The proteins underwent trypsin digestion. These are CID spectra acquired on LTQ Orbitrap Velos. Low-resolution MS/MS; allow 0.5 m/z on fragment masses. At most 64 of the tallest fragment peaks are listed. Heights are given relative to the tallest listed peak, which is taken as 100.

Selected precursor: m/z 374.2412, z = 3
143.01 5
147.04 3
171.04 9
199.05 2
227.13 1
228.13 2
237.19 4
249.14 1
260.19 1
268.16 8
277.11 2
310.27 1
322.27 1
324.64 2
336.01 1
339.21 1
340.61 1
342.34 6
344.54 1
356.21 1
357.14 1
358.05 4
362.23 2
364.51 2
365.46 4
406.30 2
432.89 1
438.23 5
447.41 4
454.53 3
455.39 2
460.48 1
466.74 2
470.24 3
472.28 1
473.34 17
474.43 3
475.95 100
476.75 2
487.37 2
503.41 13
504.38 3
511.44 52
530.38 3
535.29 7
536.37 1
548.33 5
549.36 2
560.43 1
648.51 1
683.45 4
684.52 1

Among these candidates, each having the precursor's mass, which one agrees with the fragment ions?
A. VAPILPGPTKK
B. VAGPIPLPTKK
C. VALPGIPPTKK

The peptide is VAGPIPLPTKK (B).

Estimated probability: 99%
Assigned peaks: 143.01 (a2) | 147.04 (y1) | 171.04 (b2) | 228.13 (b3) | 237.19 (y4²⁺) | 268.16 (b6²⁺) | 342.34 (y6²⁺) | 438.23 (b5) | 447.41 (y8²⁺) | 473.34 (y4) | 474.43 (y4 isotope) | 475.95 (y9²⁺) | 511.44 (y10²⁺) | 535.29 (b6) | 536.37 (b6 isotope) | 683.45 (y6) | 684.52 (y6 isotope)